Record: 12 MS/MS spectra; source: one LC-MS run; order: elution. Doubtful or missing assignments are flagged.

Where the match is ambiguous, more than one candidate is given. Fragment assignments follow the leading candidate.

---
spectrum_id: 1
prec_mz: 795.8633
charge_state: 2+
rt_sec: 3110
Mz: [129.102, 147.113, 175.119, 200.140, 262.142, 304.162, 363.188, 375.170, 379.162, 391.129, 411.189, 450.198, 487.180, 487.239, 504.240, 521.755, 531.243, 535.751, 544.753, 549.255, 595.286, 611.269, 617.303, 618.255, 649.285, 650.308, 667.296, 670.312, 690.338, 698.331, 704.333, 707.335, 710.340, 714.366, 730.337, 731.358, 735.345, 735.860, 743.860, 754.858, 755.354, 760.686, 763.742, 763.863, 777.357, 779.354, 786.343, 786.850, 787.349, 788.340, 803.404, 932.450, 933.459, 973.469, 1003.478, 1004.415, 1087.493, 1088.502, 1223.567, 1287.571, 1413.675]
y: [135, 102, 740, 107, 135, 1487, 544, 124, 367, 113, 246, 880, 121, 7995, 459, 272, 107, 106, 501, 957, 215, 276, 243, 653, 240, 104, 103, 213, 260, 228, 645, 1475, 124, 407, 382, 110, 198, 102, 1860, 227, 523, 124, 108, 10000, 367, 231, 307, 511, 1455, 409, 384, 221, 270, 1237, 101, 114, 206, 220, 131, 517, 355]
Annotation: 175.119: y(1); 304.162: y(2); 504.240: y(4); 730.337: y(6); 973.469: y(8); 487.239: y(8)++; 1088.502: y(9); 544.753: y(9)++; 375.170: b(3); 618.255: b(5); 1087.493: b(9); 1287.571: b(11); 535.751: y(9)-H2O++; 1223.567: b(11)-CH4SO; 200.140: a(2); 763.863: p-CH4SO++; 787.349: p-NH3++; 391.129: int. M(+15.99)QN(+0.98)
Peptide matches: {"NLM(+15.99)QN(+0.98)SRPEAEER": 0.99}

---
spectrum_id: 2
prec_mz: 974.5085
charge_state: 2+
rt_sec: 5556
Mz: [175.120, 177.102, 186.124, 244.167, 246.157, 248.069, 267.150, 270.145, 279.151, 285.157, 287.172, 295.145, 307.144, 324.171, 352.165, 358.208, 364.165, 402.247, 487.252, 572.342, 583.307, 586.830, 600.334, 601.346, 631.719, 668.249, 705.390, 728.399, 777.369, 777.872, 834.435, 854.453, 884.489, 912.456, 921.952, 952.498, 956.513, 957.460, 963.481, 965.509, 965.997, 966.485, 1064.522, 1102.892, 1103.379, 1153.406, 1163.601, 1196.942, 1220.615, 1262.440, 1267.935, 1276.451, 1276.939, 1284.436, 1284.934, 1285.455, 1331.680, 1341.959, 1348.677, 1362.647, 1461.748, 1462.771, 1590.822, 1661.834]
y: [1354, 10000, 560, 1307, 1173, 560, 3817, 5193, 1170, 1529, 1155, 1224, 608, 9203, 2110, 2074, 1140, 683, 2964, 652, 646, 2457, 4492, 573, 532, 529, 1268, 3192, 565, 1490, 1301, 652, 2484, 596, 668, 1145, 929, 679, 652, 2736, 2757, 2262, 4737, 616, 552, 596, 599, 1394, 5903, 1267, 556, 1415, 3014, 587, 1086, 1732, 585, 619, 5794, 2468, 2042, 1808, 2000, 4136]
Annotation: 175.120: y(1); 246.157: y(2); 402.247: y(4); 705.390: y(7); 834.435: y(8); 963.481: y(9); 1064.522: y(10); 1163.601: y(11); 1220.615: y(12); 1348.677: y(13); 1461.748: y(14); 1590.822: y(15); 1661.834: y(16); 287.172: b(2); 358.208: b(3); 487.252: b(4); 600.334: b(5); 728.399: b(6); 884.489: b(8); 270.145: b(2)-NH3; 583.307: b(5)-NH3; 572.342: a(5); 965.509: p-H2O++; 965.997: p-NH3++; 285.157: int. QGV
Peptide matches: {"(+57.02)-TKAEIQGVTEETTTGVAR": 0.45, "TK(+57.02)AEIQGVTEETTTGVAR": 0.30, "something else": 0.25}
Localization is not certain.

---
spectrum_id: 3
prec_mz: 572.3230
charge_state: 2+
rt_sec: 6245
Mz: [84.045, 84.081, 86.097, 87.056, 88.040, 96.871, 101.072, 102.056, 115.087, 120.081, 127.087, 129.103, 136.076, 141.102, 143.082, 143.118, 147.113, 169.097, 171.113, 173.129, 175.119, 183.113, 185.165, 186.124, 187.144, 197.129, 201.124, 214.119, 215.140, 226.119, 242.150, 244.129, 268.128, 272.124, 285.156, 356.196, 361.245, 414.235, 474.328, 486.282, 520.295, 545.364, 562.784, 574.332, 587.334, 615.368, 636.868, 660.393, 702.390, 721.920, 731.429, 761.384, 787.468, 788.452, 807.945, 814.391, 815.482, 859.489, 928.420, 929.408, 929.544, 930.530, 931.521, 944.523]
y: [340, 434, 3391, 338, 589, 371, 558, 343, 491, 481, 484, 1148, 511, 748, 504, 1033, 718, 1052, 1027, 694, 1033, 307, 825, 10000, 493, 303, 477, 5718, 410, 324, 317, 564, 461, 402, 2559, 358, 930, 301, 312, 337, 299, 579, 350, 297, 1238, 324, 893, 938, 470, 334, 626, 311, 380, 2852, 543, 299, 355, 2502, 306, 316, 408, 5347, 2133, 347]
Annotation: 147.113: y(1); 361.245: y(3); 474.328: y(4); 545.364: y(5); 660.393: y(6); 731.429: y(7); 788.452: y(8); 859.489: y(9); 930.530: y(10); 214.119: b(2); 285.156: b(3); 356.196: b(4); 129.103: y(1)-H2O; 268.128: b(3)-NH3; 87.056: a(1); 186.124: a(2); 115.087: int. AA-CO; 143.082: int. AA; 143.118: int. VA-CO; 171.113: int. VA; 187.144: int. IT-CO; 197.129: int. IT-H2O; 215.140: int. IT; 242.150: int. VAA; 84.081: Imm-K-NH3; 86.097: Imm-L/I
Peptide matches: {"NVAAGAN(+0.98)AITLK": 0.99}

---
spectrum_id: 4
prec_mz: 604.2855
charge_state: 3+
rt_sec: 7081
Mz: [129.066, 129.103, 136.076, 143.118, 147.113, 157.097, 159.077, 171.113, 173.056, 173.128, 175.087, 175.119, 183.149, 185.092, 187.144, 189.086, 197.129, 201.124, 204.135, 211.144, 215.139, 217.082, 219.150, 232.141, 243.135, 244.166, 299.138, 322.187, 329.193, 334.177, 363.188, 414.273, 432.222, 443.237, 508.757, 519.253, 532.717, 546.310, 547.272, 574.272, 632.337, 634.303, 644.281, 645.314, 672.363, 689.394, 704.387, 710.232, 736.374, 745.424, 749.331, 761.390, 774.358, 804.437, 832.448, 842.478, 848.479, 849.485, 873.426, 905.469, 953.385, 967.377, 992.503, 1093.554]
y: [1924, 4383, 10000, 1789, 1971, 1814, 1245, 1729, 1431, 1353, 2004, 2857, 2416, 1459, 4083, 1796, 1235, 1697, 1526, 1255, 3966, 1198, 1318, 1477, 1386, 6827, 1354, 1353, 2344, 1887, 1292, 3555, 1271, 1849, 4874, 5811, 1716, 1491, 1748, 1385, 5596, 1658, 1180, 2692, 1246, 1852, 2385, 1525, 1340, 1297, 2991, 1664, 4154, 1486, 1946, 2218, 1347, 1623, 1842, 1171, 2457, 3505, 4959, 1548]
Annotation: 175.119: y(1); 232.141: y(2); 432.222: y(4); 519.253: y(5); 632.337: y(6); 745.424: y(7); 842.478: y(8); 761.390: y(14)++; 173.056: b(2); 967.377: b(9); 532.717: b(10)++; 136.076: Imm-Y
Peptide matches: {"DGDGSDRTYPILSAEGR selected as M+2": 0.99}

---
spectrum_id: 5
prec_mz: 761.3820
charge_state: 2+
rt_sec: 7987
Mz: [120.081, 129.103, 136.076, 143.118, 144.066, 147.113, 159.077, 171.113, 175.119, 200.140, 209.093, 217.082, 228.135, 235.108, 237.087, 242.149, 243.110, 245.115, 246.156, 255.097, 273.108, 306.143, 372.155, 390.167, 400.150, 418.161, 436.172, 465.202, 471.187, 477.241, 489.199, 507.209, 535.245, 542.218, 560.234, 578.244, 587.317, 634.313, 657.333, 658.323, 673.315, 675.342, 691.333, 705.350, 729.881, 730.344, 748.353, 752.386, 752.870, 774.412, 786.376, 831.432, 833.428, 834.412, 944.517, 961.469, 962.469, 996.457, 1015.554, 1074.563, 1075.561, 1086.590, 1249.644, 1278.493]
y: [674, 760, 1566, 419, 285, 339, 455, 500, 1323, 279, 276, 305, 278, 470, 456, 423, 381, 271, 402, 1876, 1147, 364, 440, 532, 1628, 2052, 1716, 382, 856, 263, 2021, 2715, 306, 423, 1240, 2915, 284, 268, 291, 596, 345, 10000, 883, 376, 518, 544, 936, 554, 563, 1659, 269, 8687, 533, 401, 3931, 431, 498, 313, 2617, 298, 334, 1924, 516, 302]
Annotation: 175.119: y(1); 477.241: y(5); 675.342: y(7); 774.412: y(8); 831.432: y(9); 944.517: y(10); 1015.554: y(11); 1086.590: y(12); 1249.644: y(13); 273.108: b(2); 436.172: b(3); 507.209: b(4); 578.244: b(5); 691.333: b(6); 748.353: b(7); 657.333: y(7)-H2O; 255.097: b(2)-H2O; 418.161: b(3)-H2O; 489.199: b(4)-H2O; 560.234: b(5)-H2O; 673.315: b(6)-H2O; 730.344: b(7)-H2O; 144.066: a(1); 245.115: a(2); 752.870: p-NH3++; 143.118: int. LG-CO; 159.077: int. TG; 171.113: int. LG; 235.108: int. YA; 242.149: int. ALG; 306.143: int. YAA; 136.076: Imm-Y
Peptide matches: {"(+42.01)-ETYAALGVPTGSASR": 0.80, "something else": 0.20}

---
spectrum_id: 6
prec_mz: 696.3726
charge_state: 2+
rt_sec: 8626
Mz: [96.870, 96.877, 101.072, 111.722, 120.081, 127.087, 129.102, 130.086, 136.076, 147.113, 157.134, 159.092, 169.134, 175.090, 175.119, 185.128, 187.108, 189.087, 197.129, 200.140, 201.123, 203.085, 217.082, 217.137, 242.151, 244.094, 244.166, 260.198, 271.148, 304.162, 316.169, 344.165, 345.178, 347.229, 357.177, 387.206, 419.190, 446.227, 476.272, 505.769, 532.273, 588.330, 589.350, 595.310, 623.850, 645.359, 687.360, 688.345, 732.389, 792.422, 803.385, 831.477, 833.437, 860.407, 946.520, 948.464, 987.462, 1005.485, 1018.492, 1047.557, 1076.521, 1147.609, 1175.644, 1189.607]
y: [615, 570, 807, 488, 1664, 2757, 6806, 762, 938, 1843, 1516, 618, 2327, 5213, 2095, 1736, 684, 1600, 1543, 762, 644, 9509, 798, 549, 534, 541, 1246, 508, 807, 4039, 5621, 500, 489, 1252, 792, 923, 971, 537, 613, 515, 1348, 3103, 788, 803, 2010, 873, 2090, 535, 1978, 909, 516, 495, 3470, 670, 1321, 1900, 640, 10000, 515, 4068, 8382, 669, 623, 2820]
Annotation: none
Peptide matches: none found

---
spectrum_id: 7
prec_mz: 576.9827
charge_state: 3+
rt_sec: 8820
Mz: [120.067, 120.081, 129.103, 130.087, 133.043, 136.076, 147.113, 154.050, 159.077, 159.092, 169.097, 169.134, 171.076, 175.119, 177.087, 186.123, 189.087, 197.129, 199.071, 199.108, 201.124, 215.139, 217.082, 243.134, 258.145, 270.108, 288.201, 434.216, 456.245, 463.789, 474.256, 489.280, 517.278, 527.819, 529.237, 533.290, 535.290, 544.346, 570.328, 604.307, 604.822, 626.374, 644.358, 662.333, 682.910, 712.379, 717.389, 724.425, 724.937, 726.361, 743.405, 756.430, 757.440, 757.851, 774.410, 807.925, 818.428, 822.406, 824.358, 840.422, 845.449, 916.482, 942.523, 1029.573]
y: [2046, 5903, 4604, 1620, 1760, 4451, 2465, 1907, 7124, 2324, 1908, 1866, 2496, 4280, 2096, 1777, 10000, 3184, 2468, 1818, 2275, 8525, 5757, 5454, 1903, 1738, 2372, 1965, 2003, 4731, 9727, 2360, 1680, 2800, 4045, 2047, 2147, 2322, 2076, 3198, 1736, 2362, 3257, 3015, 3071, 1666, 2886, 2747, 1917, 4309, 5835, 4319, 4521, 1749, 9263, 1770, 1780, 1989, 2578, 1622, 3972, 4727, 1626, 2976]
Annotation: 175.119: y(1); 288.201: y(2); 517.278: y(4); 717.389: y(6); 774.410: y(7); 529.237: b(5); 840.422: b(8); 822.406: b(8)-H2O
Peptide matches: {"RAGDEPITLGSINDLR selected as M+2": 0.85, "something else": 0.15}

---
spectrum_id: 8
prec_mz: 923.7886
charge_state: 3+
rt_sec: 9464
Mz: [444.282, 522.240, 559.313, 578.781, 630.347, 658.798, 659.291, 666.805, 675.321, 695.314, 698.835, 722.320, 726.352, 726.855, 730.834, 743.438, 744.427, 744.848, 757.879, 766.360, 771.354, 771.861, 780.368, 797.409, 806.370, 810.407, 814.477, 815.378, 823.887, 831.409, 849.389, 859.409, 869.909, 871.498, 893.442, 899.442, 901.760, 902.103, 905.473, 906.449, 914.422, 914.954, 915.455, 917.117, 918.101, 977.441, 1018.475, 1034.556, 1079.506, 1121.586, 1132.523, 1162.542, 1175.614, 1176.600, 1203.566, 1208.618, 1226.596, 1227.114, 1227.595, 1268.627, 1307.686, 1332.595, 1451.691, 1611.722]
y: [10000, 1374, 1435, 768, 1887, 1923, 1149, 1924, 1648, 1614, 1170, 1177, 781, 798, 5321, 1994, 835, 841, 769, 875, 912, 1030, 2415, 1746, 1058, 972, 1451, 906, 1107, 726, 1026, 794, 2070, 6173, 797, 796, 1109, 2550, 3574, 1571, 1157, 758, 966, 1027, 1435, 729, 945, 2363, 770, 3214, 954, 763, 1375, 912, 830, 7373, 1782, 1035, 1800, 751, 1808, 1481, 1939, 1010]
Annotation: 444.282: y(4); 559.313: y(5); 630.347: y(6); 743.438: y(7); 814.477: y(8); 871.498: y(9); 1034.556: y(10); 1121.586: y(11); 1208.618: y(12); 1307.686: y(13); 1226.596: y(23)++; 899.442: y(25)+++; 1018.475: b(9); 1132.523: b(10); 1203.566: b(11); 1332.595: b(12); 666.805: b(12)++; 730.834: b(13)++; 780.368: b(14)++; 823.887: b(15)++; 977.441: b(18)++; 1162.542: b(22)++; 722.320: b(13)-NH3++; 771.354: b(14)-H2O++; 771.861: b(14)-NH3++; 815.378: b(15)-NH3++; 917.117: p-H2O+++
Peptide matches: {"APM(+15.99)FNADRVNAEQVSSYGALADPSLK selected as M+2": 0.95}

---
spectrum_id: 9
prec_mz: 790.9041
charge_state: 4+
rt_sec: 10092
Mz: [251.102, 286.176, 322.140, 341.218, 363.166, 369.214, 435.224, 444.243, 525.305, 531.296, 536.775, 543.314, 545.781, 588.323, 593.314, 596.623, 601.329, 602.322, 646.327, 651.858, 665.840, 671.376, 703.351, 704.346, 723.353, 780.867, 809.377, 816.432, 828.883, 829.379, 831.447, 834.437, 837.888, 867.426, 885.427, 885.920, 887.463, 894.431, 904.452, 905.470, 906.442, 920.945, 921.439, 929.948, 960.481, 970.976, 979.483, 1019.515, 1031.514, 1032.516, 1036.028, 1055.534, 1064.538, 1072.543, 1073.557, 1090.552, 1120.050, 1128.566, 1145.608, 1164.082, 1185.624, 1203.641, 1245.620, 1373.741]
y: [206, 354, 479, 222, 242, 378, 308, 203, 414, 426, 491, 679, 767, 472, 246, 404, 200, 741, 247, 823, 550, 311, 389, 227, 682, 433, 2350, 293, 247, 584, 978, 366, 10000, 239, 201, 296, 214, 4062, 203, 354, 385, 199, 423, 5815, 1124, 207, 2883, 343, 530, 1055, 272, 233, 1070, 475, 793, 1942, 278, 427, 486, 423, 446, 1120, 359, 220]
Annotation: 588.323: y(4); 703.351: y(5); 831.447: y(6); 960.481: y(7); 665.840: y(10)++; 723.353: y(11)++; 780.867: y(12)++; 809.377: y(13)++; 837.888: y(14)++; 894.431: y(15)++; 596.623: y(15)+++; 929.948: y(16)++; 979.483: y(17)++; 1036.028: y(18)++; 1064.538: y(19)++; 1128.566: y(20)++; 1164.082: y(21)++; 1245.620: y(22)++; 286.176: b(3); 444.243: b(5); 543.314: b(6); 671.376: b(7); 834.437: b(8); 905.470: b(9); 1090.552: b(11); 1203.641: b(12); 1373.741: b(14); 828.883: y(14)-H2O++; 829.379: y(14)-NH3++; 885.427: y(15)-H2O++; 885.920: y(15)-NH3++; 920.945: y(16)-H2O++; 921.439: y(16)-NH3++; 970.976: y(17)-NH3++; 1055.534: y(19)-H2O++; 1120.050: y(20)-NH3++; 369.214: b(4)-H2O; 525.305: b(6)-H2O; 816.432: b(8)-H2O; 887.463: b(9)-H2O; 1072.543: b(11)-H2O; 1185.624: b(12)-H2O; 341.218: int. GLVA; 363.166: int. QYA
Peptide matches: {"ALTTGVQYAQGLVALGGDDEQLEKDNNK(+57.02)R": 0.40, "ALTTGVQYAQGLVALGGDDEQLEK(+57.02)DNNKR": 0.25, "ALTTGVQYAQGLVALGGDDEQLEKD(+57.02)NNKR": 0.05, "something else": 0.30}
Localization is not certain.

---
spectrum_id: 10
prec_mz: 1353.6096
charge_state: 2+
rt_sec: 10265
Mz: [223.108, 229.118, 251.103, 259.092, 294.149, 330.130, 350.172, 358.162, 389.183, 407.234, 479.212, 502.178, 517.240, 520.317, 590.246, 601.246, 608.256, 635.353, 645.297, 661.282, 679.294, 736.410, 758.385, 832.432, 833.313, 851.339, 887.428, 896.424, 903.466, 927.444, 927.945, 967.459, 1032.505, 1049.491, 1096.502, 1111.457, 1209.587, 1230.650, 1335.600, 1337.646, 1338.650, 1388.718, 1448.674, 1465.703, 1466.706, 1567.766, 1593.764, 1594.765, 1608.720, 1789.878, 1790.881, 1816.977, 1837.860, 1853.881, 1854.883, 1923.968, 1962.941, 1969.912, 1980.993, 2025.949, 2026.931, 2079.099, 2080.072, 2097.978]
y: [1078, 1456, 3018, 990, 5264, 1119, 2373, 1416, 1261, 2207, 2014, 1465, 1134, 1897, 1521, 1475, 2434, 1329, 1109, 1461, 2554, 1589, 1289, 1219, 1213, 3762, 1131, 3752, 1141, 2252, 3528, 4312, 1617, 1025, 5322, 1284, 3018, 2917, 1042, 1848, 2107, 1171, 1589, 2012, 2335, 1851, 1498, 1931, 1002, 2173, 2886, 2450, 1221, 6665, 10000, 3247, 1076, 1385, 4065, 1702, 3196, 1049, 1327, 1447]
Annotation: 294.149: y(2); 407.234: y(3); 520.317: y(4); 896.424: y(7); 967.459: y(8); 1096.502: y(9); 1209.587: y(10); 1337.646: y(11); 1465.703: y(12); 1593.764: y(13); 1853.881: y(15); 927.444: y(15)++; 251.103: b(2); 350.172: b(3); 479.212: b(4); 608.256: b(5); 679.294: b(6); 851.339: b(8); 1111.457: b(10); 1608.720: b(14); 903.466: y(8)-CH4SO; 1032.505: y(9)-CH4SO; 1448.674: y(12)-NH3; 1789.878: y(15)-CH4SO; 590.246: b(5)-H2O; 661.282: b(6)-H2O; 223.108: a(2); 229.118: int. VE; 259.092: int. EE; 330.130: int. EEA; 358.162: int. VEE; 389.183: int. PYQ; 517.240: int. PYQQ; 645.297: int. PYQQQ; 758.385: int. PYQQQI; 927.945: y(15)++ iso1; 1338.650: y(11) iso1; 1466.706: y(12) iso1; 1594.765: y(13) iso1; 1790.881: y(15)-CH4SO iso1; 1854.883: y(15) iso1
Peptide matches: {"SYVEEAGDPYQQQIEAC(+57.02)TDLIM(+15.99)K selected as M+2": 0.98}

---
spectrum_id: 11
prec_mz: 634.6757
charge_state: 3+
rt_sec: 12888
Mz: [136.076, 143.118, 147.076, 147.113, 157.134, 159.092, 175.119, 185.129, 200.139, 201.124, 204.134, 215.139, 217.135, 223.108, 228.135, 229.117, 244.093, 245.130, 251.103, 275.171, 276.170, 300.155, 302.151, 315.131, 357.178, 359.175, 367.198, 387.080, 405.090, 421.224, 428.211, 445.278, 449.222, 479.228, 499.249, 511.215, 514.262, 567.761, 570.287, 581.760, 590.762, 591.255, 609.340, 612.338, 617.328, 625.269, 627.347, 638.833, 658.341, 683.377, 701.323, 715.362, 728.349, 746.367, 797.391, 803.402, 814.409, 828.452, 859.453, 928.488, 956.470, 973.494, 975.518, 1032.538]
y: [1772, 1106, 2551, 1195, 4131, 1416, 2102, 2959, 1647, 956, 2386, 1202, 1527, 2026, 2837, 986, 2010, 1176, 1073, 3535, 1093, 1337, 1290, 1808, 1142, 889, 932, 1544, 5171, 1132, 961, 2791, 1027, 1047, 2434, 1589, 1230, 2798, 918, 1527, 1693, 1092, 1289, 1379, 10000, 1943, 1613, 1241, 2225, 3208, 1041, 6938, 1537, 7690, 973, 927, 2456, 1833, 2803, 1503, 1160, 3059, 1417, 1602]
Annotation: 147.113: y(1); 204.134: y(2); 275.171: y(3); 445.278: y(5); 617.328: y(7); 746.367: y(8); 859.453: y(9); 973.494: y(10); 185.129: b(2); 300.155: b(3); 428.211: b(4); 499.249: b(5); 612.338: b(6); 683.377: b(7); 814.409: b(8); 728.349: y(8)-H2O; 421.224: y(9)-H2O++; 956.470: y(10)-NH3; 797.391: b(8)-NH3; 157.134: a(2); 200.139: int. LN-CO; 201.124: int. LD-CO; 217.135: int. ML-CO; 228.135: int. LN; 229.117: int. LD; 244.093: int. DQ; 245.130: int. ML; 315.131: int. DQA; 357.178: int. LDQ; 359.175: int. MLN
Peptide matches: {"ALDQALAMLNLEGN(+0.98)GLAGK selected as M+2": 0.90}

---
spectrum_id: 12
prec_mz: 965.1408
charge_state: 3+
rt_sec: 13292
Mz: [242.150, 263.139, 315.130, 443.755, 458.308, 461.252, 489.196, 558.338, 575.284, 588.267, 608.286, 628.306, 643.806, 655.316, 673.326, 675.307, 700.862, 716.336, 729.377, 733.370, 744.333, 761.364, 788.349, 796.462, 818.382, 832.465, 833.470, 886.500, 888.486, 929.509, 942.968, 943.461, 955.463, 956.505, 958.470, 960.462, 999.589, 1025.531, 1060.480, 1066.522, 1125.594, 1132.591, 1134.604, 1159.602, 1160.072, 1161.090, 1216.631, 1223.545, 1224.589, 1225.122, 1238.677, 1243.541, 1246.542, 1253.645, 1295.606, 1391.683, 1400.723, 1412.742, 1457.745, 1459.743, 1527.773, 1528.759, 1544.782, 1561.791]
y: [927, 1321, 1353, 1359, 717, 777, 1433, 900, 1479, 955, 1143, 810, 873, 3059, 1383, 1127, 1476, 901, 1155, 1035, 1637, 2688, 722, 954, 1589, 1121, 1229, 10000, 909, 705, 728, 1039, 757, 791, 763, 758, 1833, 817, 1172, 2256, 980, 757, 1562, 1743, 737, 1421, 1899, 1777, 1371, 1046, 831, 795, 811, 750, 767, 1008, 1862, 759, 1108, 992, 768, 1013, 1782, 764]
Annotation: 458.308: y(4); 886.500: y(8); 443.755: y(8)++; 999.589: y(9); 1216.631: y(11); 1400.723: y(13); 700.862: y(13)++; 1457.745: y(14); 729.377: y(14)++; 1544.782: y(15); 1066.522: y(20)++; 575.284: b(5); 761.364: b(6); 744.333: b(6)-NH3; 733.370: a(6); 315.130: int. NEA; 489.196: int. PEFD; 588.267: int. PEFDV
Peptide matches: {"FLNEAWPEFDVSGPSGC(+57.02)LPTTEALVR selected as M+1": 0.90}

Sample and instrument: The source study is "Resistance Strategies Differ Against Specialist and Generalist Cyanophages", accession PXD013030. Sample details: organism: Synechococcus; treatment: cyanophage infection. The sample was digested using trypsin. Measured on Q Exactive (HCD).